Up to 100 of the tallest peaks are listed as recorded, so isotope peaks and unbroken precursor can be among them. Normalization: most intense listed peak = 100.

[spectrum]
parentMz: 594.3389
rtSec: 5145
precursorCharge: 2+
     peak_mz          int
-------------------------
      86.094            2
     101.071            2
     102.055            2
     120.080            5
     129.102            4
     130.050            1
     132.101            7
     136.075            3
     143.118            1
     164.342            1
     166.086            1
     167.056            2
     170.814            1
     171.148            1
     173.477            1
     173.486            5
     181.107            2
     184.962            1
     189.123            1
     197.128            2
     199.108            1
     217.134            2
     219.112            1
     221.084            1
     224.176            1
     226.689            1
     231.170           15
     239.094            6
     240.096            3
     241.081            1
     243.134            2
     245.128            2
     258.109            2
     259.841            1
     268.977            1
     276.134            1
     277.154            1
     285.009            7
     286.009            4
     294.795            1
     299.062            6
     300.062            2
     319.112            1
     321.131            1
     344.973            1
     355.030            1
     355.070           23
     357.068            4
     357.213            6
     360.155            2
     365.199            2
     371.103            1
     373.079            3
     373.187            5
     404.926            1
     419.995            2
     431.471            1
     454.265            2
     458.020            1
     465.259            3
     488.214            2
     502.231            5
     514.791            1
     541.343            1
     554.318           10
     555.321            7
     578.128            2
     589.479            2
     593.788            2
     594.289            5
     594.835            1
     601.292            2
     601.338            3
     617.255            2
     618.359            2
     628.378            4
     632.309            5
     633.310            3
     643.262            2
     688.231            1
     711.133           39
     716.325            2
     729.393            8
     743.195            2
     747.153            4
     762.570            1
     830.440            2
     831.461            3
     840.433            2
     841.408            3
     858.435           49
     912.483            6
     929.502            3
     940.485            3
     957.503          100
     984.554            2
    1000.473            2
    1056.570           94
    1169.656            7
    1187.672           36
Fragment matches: 132.10 -> y1 +L | 231.17 -> y2 +V | 831.46 -> y7 | 357.21 -> b3 +KLD | 454.27 -> b4 +P | 601.34 -> b5 +F | 729.39 -> b6 +Q | 365.20 -> b6(2+) | 858.44 -> b7 +E | 957.50 -> b8 +V | 1056.57 -> b9 +V | 224.18 -> b2-H2O | 841.41 -> b7-NH3 | 940.49 -> b8-NH3 | 830.44 -> a7 | 929.50 -> a8 | 1187.67 -> precursor | 217.13 -> int PF-CO | 240.10 -> int QE-H2O | 245.13 -> int PF | 258.11 -> int QE | 276.13 -> int FQ | 360.16 -> int DPF | 373.19 -> int PFQ | 488.21 -> int DPFQ | 502.23 -> int PFQE | 101.07 -> imm Q | 102.06 -> imm E | 120.08 -> imm F
Ranked matches:
1. KLDPFQEVVL (confidence 0.99)
Molecular formula: C56H90N12O16
Monoisotopic mass: 1186.6598 Da
Matched intensity: 62%
Bonds covered: 7 of 9
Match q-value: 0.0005
Protein match: Ubiquitin carboxyl-terminal hydrolase 47 (USP47, Q96K76)
Location: 1238-1247
Organism: Homo sapiens
Neutral mass: 1186.663 Da

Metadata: The sample derives from Homo sapiens. No protease step here; the peptides were measured undigested. Source instrument: Orbitrap Fusion.